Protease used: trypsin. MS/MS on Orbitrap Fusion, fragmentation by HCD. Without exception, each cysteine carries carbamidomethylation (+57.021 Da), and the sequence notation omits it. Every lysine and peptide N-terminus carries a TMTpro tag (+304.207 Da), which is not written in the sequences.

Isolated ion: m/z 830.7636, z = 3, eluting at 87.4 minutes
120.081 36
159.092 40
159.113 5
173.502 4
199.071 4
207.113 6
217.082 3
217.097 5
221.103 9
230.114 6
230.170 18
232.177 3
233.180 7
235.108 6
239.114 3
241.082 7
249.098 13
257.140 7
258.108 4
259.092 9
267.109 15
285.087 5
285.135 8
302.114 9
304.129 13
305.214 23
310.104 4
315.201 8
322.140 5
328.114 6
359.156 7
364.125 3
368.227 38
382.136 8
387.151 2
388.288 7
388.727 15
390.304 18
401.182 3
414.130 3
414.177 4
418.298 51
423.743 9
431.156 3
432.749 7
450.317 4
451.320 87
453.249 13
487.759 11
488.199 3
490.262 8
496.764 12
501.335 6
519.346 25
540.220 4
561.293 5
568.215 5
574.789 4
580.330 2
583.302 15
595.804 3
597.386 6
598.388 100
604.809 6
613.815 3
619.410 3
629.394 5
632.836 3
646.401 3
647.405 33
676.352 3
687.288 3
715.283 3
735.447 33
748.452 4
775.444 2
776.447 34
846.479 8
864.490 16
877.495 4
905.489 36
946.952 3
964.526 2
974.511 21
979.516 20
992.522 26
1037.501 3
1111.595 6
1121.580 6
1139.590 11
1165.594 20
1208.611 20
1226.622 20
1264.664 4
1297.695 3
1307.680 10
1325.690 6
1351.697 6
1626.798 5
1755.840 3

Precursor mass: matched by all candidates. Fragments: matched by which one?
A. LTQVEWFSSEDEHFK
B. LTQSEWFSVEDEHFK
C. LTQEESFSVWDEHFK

C = LTQEESFSVWDEHFK.

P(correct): 99%
Matched peaks:
ion	m/z
y2	598.388
y1	451.320
b1	418.298
immonium W	159.092
y3 2+	368.227
immonium F	120.081
b5	905.489
b4	776.447
y3	735.447
b3	647.405
b6	992.522
b2	519.346
tag ion	305.214
b6-H2O	974.511
b8	1226.622
b8-H2O	1208.611
y5	979.516
y6	1165.594
a1	390.304
y4	864.490
internal-EH	267.109
y6 2+	583.302
internal-EH-H2O	249.098
internal-SFS-H2O	304.129
b7	1139.590
b9-H2O	1307.680
internal-WD	302.114
internal-EE	259.092
y4-H2O 2+	423.743
internal-DEH	382.136
y4-H2O	846.479
y5 2+	490.262
internal-HF	285.135
internal-EE-H2O	241.082
y4 2+	432.749
internal-TQE	359.156
internal-HF-CO	257.140
b7-H2O	1121.580
b9	1325.690
internal-SF-CO	207.113
internal-TQ	230.114
internal-SF	235.108
a7	1111.595
b2-H2O	501.335
y8	1351.697
internal-SF-H2O	217.097
internal-SFS	322.140
b11	1626.798
b3-H2O	629.394
internal-WDEH	568.215
internal-EHF	414.177
internal-QE	258.108
a4	748.452
a5	877.495
internal-ES-H2O	199.071
y7	1264.664
y6-NH3 2+	574.789
b13 2+	946.952
b12	1755.840
y8 2+	676.352
internal-EH-CO	239.114
y7 2+	632.836
internal-TQEE	488.199
internal-VWD	401.182
internal-DEH-H2O	364.125
internal-ES	217.082
internal-WDE	431.156
a3	619.410
a9	1297.695
internal-QEE	387.151
a6	964.526